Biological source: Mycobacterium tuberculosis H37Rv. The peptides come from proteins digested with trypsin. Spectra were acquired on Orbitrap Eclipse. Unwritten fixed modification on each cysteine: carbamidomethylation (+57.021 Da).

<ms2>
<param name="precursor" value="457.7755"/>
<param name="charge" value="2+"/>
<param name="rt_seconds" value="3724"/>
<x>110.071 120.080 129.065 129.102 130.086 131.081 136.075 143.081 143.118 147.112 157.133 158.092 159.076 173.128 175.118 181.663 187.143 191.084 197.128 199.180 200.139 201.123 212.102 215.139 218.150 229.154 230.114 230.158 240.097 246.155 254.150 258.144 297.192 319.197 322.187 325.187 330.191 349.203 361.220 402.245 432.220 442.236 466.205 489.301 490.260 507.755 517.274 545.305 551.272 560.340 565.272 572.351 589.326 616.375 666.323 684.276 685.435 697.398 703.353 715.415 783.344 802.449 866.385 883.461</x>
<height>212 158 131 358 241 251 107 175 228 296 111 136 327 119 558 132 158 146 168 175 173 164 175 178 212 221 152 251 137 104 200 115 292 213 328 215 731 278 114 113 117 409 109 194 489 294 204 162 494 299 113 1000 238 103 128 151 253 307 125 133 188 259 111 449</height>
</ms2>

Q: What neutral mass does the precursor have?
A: 913.536 Da, calculated as (m/z − 1.00728) × 2.

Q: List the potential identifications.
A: AGTLLGGGIR, 0.99

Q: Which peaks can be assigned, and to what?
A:
ion	m/z
b2	129.07
y1-NH3	158.09
y1	175.12
b3-H2O	212.10
b3	230.11
b4-H2O	325.19
y4	402.25
y5-NH3	442.24
y6	572.35
y7	685.44
Looks chimeric with: TGLSMGEHAAVTAK (3+), giving y1 147.11, b2 159.08, y2 218.15, y3 319.20, y5 489.30, y6 560.34, y7 697.40, y9 883.46